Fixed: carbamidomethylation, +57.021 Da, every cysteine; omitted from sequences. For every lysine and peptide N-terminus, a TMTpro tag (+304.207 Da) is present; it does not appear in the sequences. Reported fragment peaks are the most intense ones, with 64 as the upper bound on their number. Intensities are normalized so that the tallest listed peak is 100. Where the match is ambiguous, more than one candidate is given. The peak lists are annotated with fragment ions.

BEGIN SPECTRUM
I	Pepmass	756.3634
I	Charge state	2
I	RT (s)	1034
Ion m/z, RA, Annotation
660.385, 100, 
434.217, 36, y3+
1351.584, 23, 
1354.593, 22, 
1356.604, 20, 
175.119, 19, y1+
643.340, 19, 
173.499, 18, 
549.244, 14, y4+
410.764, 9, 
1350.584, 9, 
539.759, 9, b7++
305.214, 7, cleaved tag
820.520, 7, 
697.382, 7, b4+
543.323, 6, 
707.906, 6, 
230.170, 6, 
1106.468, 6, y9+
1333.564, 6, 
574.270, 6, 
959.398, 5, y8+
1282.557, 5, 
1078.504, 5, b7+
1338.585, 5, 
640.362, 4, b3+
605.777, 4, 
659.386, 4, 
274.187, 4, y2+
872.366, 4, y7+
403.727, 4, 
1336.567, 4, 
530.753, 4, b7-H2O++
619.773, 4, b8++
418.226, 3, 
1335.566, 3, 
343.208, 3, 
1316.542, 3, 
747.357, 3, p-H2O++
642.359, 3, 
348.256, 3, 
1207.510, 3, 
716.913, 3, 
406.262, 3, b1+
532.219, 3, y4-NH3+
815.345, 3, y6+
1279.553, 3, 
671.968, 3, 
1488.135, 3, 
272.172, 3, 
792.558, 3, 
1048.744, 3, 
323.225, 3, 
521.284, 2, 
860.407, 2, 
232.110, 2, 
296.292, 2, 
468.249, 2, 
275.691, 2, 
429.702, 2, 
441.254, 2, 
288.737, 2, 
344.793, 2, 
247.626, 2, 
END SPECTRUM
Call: TFSGHEDCVR
Assignment confidence: 0.99
PTMs: only the fixed ones | Explained intensity: 28% | Bonds covered: 8 of 9 | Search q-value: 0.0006 | Organism: Rattus norvegicus | Neutral mass: 1510.712 Da | Residues the ladder does not order: H5-E6

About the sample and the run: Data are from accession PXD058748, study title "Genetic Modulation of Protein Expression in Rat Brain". Organism(s): Rattus norvegicus. The sample: material: whole brain. Proteolysis was carried out with trypsin. How were the spectra acquired? On Orbitrap Fusion, using HCD.